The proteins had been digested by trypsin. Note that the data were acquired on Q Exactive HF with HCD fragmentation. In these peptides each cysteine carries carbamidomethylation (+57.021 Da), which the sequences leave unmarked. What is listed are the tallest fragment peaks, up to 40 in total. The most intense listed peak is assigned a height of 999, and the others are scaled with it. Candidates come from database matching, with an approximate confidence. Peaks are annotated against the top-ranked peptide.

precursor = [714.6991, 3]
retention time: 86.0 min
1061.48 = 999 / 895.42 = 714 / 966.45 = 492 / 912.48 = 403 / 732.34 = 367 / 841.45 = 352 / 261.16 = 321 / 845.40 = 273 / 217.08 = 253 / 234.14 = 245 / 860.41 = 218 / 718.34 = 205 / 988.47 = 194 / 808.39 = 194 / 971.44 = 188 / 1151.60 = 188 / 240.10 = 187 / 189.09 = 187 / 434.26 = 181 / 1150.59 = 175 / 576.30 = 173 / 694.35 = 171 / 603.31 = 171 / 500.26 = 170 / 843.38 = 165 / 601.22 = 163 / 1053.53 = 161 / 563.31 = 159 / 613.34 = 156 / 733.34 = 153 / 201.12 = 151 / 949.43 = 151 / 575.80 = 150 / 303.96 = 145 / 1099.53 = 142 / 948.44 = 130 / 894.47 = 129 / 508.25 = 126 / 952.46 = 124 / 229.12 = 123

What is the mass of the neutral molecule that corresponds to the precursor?
From (m/z − 1.00728) × 3 we get 2141.075 Da.

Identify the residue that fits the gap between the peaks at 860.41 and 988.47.
Subtraction gives 128.06, which matches the residue mass of glutamine (Q) (128.06).

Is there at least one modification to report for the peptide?
Nope.

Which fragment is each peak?
b9 912.48; y6 732.34; b8 841.45; y2 261.16; y7 860.41; y8 988.47; y8-NH3 971.44; y5 603.31; b5 500.26; y7-NH3 843.38; b6 613.34; b9-H2O 894.47

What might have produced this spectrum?
TPMGIILDALEQQEDNINK
Posterior probability: 99%
Likely co-fragmented peptide: SELKMEIDDLASNMETVSK [z=3] - b2 217.08; y2 234.14; y4 434.26; y5 563.31; y6 694.35; b6 718.34; y7 808.39; y8 895.42; y9 966.45; b9 1061.48